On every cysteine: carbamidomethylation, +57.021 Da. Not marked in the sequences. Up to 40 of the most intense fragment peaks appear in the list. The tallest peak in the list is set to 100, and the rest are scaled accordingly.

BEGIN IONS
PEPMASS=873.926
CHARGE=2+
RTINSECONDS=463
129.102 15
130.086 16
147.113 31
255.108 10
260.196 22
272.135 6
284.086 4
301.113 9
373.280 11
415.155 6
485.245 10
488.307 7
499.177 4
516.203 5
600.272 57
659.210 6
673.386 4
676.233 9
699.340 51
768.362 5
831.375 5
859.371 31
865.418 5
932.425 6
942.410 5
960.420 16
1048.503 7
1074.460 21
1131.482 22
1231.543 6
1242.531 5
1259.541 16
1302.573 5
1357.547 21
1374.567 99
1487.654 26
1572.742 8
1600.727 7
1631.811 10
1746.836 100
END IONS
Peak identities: {"y1-H2O": 129.102, "y1-NH3": 130.086, "y1": 147.113, "b2-NH3": 255.108, "y2": 260.196, "b2": 272.135, "int GQD": 301.113, "y3": 373.280, "int NGQD": 415.155, "b4": 485.245, "y4": 488.307, "b5": 600.272, "y6": 673.386, "b6": 699.340, "a7": 831.375, "b7": 859.371, "precursor-NH3 2+": 865.418, "a8": 932.425, "b8-H2O": 942.410, "b8": 960.420, "y9": 1048.503, "b9": 1074.460, "b10": 1131.482, "a11": 1231.543, "b11": 1259.541, "b12-NH3": 1357.547, "b12": 1374.567, "b13": 1487.654, "a14": 1572.742, "b14": 1600.727, "y14": 1631.811, "precursor": 1746.836}
Sequences that fit:
1) DRVNDVCTNGQDLIK - 99%
PTMs: only the fixed ones
Chemical formula: C70H119N23O27S
Share of listed intensity explained: 94%
Backbone bonds with an ion: 13 of 14
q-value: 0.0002
Neutral mass: 1745.837 Da
Order taken from the database: V3-N4

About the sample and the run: Cleaved with trypsin. The experiment used Orbitrap Fusion Lumos as its mass spectrometer.